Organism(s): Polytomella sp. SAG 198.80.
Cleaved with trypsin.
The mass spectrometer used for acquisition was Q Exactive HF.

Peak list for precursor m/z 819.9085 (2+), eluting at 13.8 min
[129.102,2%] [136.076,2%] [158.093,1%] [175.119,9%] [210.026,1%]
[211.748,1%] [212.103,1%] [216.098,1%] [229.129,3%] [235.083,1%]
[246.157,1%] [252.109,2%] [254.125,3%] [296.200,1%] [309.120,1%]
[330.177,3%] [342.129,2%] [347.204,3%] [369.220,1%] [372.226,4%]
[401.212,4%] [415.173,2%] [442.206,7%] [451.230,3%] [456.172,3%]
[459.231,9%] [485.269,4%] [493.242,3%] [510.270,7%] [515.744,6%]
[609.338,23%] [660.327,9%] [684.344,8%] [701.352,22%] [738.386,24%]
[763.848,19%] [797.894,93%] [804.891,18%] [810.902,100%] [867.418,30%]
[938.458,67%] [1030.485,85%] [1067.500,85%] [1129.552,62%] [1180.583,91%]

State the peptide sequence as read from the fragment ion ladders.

The neutral mass is 1637.802 Da for the 2+ precursor at m/z 819.9085.

The y series goes from the C-terminus, and its starting value is water plus a proton (19.018):
y1 175.119: +156.101 = R
y2 246.157: +71.038 = A
y3 347.204: +101.047 = T
y4 510.270: +163.066 = Y
y5 609.338: +99.068 = V
y6 738.386: +129.048 = E
y7 867.418: +129.032 = E
y8 938.458: +71.040 = A
y9 1067.500: +129.042 = E
y10 1180.583: +113.083 = L/I
Delta (MH+ - last y): 458.23 = a gap, not read here

b series, read from the N-terminus, beginning at a proton (1.007):
b(n) 459.231: +458.224 = a gap, not read here
b(n) 701.352: +242.121 = possibly E + L/I, or K + N, or N + Q (order not shown)
b(n) 1030.485: +329.133 = a gap, not read here
b(n) 1129.552: +99.067 = V

The steps fix (458.224 Da)LEAEEVYTAR, where a mass stands for residues that they leave open. I and L are not distinguished.

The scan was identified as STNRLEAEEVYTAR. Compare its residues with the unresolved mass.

458.224: STNR, 458.224 by calculation
Total: 1637.801 Da calculated, 1637.802 Da from the precursor.

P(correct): 99%
Annotated peaks: 175.119 is y1, 246.157 is y2, 347.204 is y3, 510.270 is y4, 609.338 is y5, 738.386 is y6, 867.418 is y7, 938.458 is y8, 1067.500 is y9, 1180.583 is y10, 459.231 is b4, 701.352 is b6, 451.230 is b8 2+, 1030.485 is b9, 515.744 is b9 2+, 1129.552 is b10, 158.093 is y1-NH3, 229.129 is y2-NH3, 330.177 is y3-NH3, 493.242 is y4-NH3, 660.327 is y11-NH3 2+, 442.206 is b4-NH3, 810.902 is prec-H2O 2+, 216.098 is internal TN, 136.076 is imm Y